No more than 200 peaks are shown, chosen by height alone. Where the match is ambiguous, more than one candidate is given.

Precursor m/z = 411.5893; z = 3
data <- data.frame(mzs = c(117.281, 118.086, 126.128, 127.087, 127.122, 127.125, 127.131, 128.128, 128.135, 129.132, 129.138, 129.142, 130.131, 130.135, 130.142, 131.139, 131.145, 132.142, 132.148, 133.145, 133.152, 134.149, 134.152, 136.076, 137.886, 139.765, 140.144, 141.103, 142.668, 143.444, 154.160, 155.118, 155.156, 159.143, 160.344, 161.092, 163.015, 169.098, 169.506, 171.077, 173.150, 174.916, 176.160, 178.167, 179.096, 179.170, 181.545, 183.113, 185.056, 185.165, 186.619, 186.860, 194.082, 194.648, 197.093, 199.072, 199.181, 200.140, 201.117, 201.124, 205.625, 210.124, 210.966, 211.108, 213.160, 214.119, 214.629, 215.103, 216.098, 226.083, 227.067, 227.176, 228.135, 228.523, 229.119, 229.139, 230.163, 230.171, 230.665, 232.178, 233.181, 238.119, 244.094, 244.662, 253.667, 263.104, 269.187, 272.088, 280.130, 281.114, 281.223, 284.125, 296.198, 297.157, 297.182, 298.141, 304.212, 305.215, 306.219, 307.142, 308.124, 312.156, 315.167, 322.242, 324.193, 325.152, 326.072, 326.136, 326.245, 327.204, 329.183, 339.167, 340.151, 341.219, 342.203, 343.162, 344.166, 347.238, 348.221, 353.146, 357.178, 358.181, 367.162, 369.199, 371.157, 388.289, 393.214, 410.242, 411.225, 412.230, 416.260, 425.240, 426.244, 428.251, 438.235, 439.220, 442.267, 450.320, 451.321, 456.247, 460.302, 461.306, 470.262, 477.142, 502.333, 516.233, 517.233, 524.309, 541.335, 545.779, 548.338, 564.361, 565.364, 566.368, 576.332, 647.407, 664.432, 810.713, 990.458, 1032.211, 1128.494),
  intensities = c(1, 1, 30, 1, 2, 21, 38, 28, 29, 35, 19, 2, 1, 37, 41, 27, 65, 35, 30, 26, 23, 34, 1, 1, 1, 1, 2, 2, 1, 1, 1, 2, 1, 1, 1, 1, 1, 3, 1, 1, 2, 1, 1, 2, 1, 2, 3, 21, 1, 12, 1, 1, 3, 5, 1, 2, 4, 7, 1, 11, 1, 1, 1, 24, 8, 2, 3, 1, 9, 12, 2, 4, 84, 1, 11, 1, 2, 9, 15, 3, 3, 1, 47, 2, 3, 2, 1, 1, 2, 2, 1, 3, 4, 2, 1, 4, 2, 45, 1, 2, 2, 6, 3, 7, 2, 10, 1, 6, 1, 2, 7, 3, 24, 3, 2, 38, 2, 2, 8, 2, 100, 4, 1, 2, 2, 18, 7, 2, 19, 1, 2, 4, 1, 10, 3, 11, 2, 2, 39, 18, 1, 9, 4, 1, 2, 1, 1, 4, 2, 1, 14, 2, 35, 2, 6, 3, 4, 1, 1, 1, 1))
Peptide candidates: {"LNEVIVNK[+304.2071]": "99%"}
Bonds covered: 6 of 7
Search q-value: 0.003
Peak identities: 126.128 (tag reporter) | 127.122 (tag reporter) | 127.125 (tag reporter) | 127.131 (tag reporter) | 128.128 (tag reporter) | 128.135 (tag reporter) | 129.132 (tag reporter) | 129.138 (tag reporter) | 129.142 (tag reporter) | 130.131 (tag reporter) | 130.135 (tag reporter) | 130.142 (tag reporter) | 131.139 (tag reporter) | 131.145 (tag reporter) | 132.142 (tag reporter) | 132.148 (tag reporter) | 133.145 (tag reporter) | 133.152 (tag reporter) | 134.149 (tag reporter) | 134.152 (tag reporter) | 185.165 (internal VI-CO) | 200.140 (a2+) | 201.124 (internal EV-CO) | 210.124 (b2-H2O+) | 211.108 (b2-NH3+) | 213.160 (internal VI) | 214.119 (internal VN) | 216.098 (internal NE-CO) | 226.083 (internal NE-H2O) | 228.135 (b2+) | 229.119 (internal EV) | 229.139 (b2+ isotope) | 244.094 (internal NE) | 305.215 (whole tag) | 306.219 (whole tag isotope) | 324.193 (internal EVI-H2O) | 325.152 (internal NEV-H2O) | 327.204 (internal IVN) | 329.183 (a3+) | 339.167 (b3-H2O+) | 340.151 (b3-NH3+) | 342.203 (internal EVI) | 343.162 (internal NEV) | 344.166 (internal NEV isotope) | 357.178 (b3+) | 358.181 (b3+ isotope) | 428.251 (a4+) | 438.235 (b4-H2O+) | 439.220 (b4-NH3+) | 451.321 (y1+) | 456.247 (b4+) | 548.338 (y2-NH3+) | 565.364 (y2+) | 566.368 (y2+ isotope) | 647.407 (y3-NH3+) | 664.432 (y3+)

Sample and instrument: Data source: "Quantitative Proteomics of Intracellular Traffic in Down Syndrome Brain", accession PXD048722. Sampled organism(s): Mus musculus. Proteins were proteolysed with trypsin. Data were collected on Orbitrap Fusion.